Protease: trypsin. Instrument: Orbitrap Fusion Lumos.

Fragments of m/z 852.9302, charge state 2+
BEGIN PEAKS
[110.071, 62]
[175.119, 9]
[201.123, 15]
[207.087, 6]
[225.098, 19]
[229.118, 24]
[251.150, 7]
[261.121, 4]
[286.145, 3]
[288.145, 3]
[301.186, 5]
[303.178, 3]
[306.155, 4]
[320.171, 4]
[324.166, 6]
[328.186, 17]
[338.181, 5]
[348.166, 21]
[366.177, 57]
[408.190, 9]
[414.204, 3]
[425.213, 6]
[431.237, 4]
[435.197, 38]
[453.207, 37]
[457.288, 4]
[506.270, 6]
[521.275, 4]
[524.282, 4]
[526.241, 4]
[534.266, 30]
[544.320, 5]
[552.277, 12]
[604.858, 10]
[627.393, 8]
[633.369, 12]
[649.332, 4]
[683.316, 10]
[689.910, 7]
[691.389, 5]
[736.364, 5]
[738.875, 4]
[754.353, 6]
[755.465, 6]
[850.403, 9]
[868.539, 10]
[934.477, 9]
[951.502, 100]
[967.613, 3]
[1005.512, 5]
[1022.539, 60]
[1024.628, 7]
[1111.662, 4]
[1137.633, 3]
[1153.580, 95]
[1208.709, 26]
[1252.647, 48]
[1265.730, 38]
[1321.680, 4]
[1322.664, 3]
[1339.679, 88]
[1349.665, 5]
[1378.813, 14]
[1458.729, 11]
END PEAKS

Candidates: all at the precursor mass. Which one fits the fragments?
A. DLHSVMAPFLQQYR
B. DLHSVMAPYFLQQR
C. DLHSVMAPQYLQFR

Answer: B

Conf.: 99%
Labelled peaks: 951.50 = y(7) | 1153.58 = y(9) | 1339.68 = y(11) | 110.07 = imm H | 1022.54 = y(8) | 366.18 = b(3) | 1252.65 = y(10) | 435.20 = b(4)-H2O | 453.21 = b(4) | 534.27 = b(5)-H2O | 229.12 = b(2) | 348.17 = b(3)-H2O | 225.10 = HS internal | 201.12 = a(2) | 552.28 = b(5) | 1458.73 = y(12)-H2O | 683.32 = b(6) | 934.48 = y(7)-NH3 | 408.19 = PYF internal | 175.12 = y(1) | 251.15 = LH internal | 324.17 = HSV internal | 207.09 = HS-H2O internal | 425.21 = a(4) | 754.35 = b(7) | 691.39 = y(5) | 544.32 = y(4) | 338.18 = a(3) | 1005.51 = y(8)-NH3 | 524.28 = a(5) | 306.16 = HSV-H2O internal | 738.88 = y(12)++ | 521.28 = PYFL internal | 1321.68 = y(11)-H2O | 649.33 = PYFLQ internal | 261.12 = PY internal | 431.24 = y(3) | 414.20 = y(3)-NH3 | 1322.66 = y(11)-NH3 | 303.18 = y(2)